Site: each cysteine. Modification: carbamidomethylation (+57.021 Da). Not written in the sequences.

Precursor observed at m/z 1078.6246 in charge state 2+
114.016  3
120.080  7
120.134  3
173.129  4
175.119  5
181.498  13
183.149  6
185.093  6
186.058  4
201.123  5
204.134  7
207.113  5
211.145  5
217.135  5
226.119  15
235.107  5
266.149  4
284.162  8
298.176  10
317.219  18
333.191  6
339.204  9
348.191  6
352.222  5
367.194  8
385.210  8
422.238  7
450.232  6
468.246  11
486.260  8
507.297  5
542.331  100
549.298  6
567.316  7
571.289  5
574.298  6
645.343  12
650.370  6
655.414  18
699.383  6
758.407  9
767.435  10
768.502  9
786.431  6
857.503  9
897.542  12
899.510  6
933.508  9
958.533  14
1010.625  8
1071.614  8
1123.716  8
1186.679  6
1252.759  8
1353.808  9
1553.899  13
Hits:
* TTLSTVSLTELIELLPQLGK	0.99
Modified residues: none
Chemical formula: C97H170N22O32
Cleavages seen: 11 of 19
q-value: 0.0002
Protein match: EF-hand domain-containing protein (KIW84_065015, A0A9D4WFK9)
Location: 318-337
Organism: Pisum sativum
Annotation: 204.134 = y2, 317.219 = y3, 542.331 = y5, 655.414 = y6, 768.502 = y7, 897.542 = y8, 1010.625 = y9, 1123.716 = y10, 1252.759 = y11, 1353.808 = y12, 1553.899 = y14, 185.093 = b2-H2O, 298.176 = b3-H2O, 385.210 = b4-H2O, 486.260 = b5-H2O, 173.129 = internal-LS-CO, 183.149 = internal-LP-CO, 201.123 = internal-LS, 211.145 = internal-LP, 226.119 = internal-PQ, 339.204 = internal-LPQ

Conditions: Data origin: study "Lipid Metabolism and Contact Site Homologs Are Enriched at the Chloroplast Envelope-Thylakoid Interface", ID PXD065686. The sample derives from Lathyrus oleraceus. The enzyme used for digestion was trypsin. Instrument: Orbitrap Eclipse.